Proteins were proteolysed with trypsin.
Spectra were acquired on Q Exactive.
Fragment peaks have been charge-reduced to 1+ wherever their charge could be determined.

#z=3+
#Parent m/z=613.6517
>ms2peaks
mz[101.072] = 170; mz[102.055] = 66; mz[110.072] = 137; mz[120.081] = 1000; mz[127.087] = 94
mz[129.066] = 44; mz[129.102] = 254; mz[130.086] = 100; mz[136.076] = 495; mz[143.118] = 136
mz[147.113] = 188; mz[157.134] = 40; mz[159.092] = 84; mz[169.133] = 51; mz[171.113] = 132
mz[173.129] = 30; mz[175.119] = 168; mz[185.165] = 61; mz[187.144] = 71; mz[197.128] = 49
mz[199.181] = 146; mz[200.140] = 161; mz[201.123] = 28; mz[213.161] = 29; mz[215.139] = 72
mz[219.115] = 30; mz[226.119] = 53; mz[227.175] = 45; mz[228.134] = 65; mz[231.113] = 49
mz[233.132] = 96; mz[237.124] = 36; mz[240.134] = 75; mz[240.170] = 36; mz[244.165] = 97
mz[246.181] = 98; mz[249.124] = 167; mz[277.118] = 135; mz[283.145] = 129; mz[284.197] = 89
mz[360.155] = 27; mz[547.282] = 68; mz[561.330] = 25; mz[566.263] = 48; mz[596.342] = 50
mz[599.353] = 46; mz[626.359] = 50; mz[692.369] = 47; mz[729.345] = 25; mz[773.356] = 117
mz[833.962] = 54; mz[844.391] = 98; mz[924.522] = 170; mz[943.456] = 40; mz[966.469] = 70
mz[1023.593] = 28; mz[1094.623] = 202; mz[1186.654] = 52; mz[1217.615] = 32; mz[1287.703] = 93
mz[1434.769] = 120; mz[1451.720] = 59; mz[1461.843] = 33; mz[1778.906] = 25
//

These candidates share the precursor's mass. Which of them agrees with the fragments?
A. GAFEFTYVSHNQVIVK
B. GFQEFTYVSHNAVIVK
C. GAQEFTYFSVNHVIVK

GAFEFTYVSHNQVIVK (A).

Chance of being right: 99%
Identified fragments: {"147.113": "y1", "246.181": "y2", "924.522": "y8", "1023.593": "y9", "1186.654": "y10", "1287.703": "y11", "1434.769": "y12", "129.066": "b2", "129.102": "y1-H2O", "130.086": "y1-NH3", "101.072": "a2", "185.165": "int VI-CO", "200.140": "int QV-CO", "213.161": "int VI", "228.134": "int QV", "231.113": "int FT-H2O", "249.124": "int FT", "277.118": "int FE", "102.055": "Imm-E", "110.072": "Imm-H", "120.081": "Imm-F", "136.076": "Imm-Y"}